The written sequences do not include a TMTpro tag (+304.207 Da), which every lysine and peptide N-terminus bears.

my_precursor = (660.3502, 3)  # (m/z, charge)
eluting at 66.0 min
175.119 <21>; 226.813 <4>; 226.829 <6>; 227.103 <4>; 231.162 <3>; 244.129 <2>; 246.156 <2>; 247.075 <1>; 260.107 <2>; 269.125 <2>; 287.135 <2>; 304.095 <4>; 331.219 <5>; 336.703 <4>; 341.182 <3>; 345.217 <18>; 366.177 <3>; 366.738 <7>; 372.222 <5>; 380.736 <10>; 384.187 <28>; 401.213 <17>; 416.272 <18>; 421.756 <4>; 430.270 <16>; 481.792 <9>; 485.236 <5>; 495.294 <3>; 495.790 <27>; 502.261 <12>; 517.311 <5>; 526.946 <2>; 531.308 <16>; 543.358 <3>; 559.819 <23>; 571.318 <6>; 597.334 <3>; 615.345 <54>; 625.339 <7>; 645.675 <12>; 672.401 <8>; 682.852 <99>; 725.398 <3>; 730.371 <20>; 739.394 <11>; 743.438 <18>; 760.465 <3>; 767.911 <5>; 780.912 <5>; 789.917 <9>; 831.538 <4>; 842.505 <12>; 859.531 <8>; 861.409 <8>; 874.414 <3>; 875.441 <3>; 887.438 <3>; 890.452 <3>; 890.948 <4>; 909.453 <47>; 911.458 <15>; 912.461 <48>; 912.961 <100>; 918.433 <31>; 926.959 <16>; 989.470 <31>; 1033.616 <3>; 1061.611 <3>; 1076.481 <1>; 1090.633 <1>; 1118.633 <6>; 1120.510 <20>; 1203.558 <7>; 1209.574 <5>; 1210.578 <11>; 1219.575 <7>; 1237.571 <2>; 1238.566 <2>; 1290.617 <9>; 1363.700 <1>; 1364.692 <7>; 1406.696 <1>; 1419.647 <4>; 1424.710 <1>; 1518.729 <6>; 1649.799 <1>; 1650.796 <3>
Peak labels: 175.119 [y(1) +R], 401.213 [y(3) +PE], 502.261 [y(4) +T], 615.345 [y(5) +I], 730.371 [y(6) +D], 861.409 [y(7) +M], 918.433 [y(8) +G], 989.470 [y(9) +A], 1120.510 [y(10) +M], 1219.575 [y(11) +V], 1290.617 [y(12) +A], 1419.647 [y(13) +E], 1518.729 [y(14) +V], 231.162 [b(1)^2 +R], 345.217 [b(3)^2 +VE], 760.465 [b(4) +A], 380.736 [b(4)^2], 859.531 [b(5) +V], 430.270 [b(5)^2], 495.790 [b(6)^2 +M], 1061.611 [b(7) +A], 531.308 [b(7)^2], 1118.633 [b(8) +G], 559.819 [b(8)^2], 625.339 [b(9)^2 +M], 1364.692 [b(10) +D], 682.852 [b(10)^2], 739.394 [b(11)^2 +I], 789.917 [b(12)^2 +T], 287.135 [y(2)-NH3], 384.187 [y(3)-NH3], 485.236 [y(4)-NH3], 597.334 [y(5)-H2O], 543.358 [b(2)-NH3], 672.401 [b(3)-NH3], 336.703 [b(3)-NH3^2], 743.438 [b(4)-NH3], 372.222 [b(4)-NH3^2], 842.505 [b(5)-NH3], 421.756 [b(5)-NH3^2], 780.912 [b(12)-H2O^2], 831.538 [a(5)], 1033.616 [a(7)], 1090.633 [a(8)], 227.103 [int. PE], 247.075 [int. MD], 260.107 [int. MAG], 304.095 [int. GMD]
Proposed sequence: RVEAVMAGMDITPER 0.99
PTMs: only the fixed ones
Theoretical neutral mass: 1978.0301 Da
Precursor error: -0.6 ppm
Explained intensity: 62%
Bond coverage: 13 of 14
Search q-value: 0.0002
Neutral mass: 1978.029 Da

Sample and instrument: Digestion was done with trypsin. These spectra were measured on Orbitrap Fusion Lumos.